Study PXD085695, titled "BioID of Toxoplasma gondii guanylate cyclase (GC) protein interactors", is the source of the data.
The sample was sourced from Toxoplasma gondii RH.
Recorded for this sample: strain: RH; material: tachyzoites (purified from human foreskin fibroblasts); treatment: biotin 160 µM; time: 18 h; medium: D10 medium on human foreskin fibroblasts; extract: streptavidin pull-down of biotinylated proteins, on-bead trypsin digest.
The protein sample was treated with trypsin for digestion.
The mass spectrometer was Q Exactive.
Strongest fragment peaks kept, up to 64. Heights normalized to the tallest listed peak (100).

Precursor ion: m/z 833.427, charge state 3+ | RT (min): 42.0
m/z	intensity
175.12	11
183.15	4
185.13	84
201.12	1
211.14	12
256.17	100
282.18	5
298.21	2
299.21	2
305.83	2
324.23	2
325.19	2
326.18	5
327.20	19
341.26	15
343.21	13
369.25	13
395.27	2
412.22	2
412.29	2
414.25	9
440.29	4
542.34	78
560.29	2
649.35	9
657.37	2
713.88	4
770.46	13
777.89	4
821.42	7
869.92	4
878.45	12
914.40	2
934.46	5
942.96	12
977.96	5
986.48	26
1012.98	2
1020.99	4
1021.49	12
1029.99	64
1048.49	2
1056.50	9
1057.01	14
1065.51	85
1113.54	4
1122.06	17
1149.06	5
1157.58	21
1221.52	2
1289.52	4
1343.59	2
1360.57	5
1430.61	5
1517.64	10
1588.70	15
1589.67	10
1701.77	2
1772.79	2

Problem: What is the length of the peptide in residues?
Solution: Peptide length = 24 residues.

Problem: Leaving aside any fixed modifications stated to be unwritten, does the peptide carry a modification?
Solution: No, none to report.

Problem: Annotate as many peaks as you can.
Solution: {"175.12": "y1", "185.13": "b2", "256.17": "b3", "298.21": "internal LAI", "326.18": "y3-NH3", "341.26": "a4", "343.21": "y3", "369.25": "b4", "412.29": "a5", "414.25": "y4", "440.29": "b5", "542.34": "y5", "649.35": "y12++", "657.37": "y6", "713.88": "y13++", "770.46": "y7", "821.42": "y15++", "869.92": "y16-NH3++", "878.45": "y16++", "934.46": "y17-NH3++", "942.96": "y17++", "977.96": "y18-NH3++", "986.48": "y18++", "1020.99": "y19-H2O++", "1021.49": "y19-NH3++", "1029.99": "y19++", "1056.50": "y20-H2O++", "1057.01": "y20-NH3++", "1065.51": "y20++", "1113.54": "y21-NH3++", "1122.06": "y21++", "1149.06": "y22-NH3++", "1157.58": "y22++"}

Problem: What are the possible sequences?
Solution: {"ALAIASSENSQEAANRDLDKAPAR": "99%"}

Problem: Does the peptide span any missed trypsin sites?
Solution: 2, after R16 and K20.

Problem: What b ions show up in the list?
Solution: b2, b3, b4 and b5.

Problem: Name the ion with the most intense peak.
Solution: The signal at m/z 256.17 corresponds to b3, namely the first 3 residues (ALA), charge 1+.

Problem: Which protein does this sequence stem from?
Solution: Acetyl-coA carboxylase (BN1205_071180, V4YZX5), residues 2171 to 2194.